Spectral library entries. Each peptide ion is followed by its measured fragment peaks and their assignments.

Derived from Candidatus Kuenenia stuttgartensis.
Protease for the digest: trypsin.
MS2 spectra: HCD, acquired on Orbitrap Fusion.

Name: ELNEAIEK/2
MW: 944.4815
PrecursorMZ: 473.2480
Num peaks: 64
129.07 88
129.10 450 y1-H2O
130.09 216 y1-NH3
141.07 88
144.05 47
147.11 483 y1
157.13 64 int AI-CO
160.04 81
176.02 117
178.05 381
183.11 79
185.13 62 int AI
186.12 88
197.13 999
199.18 51
200.14 250 int LN-CO
210.03 163
215.14 864 a2
216.10 61 int NE-CO
225.12 256 b2-H2O
226.08 143 int NE-H2O
228.14 81 int LN
230.11 74
240.14 127
243.14 131 b2
244.09 393 int NE
258.15 521 y2-H2O
262.06 66
276.16 498 y2
289.19 58
294.15 51
297.12 52 int NEA-H2O
298.11 51
314.17 57 int EAI
315.13 430 int NEA
334.18 181
335.16 99
339.17 344 b3-H2O
389.24 370 y3
416.23 90
428.22 98 int LNEA
451.18 128
460.28 585 y4
468.21 198 b4-H2O
476.22 113
489.31 68
494.23 114
522.22 85
533.26 65
539.25 66 b5-H2O
571.31 169 y5-H2O
589.32 326 y5
646.34 171
668.33 90
685.36 53 y6-H2O
686.34 202 y6-NH3
696.32 70
703.37 836 y6
714.33 128
718.41 219
719.37 45
816.45 67 y7
831.46 108
841.48 66
Assignment confidence: almost certain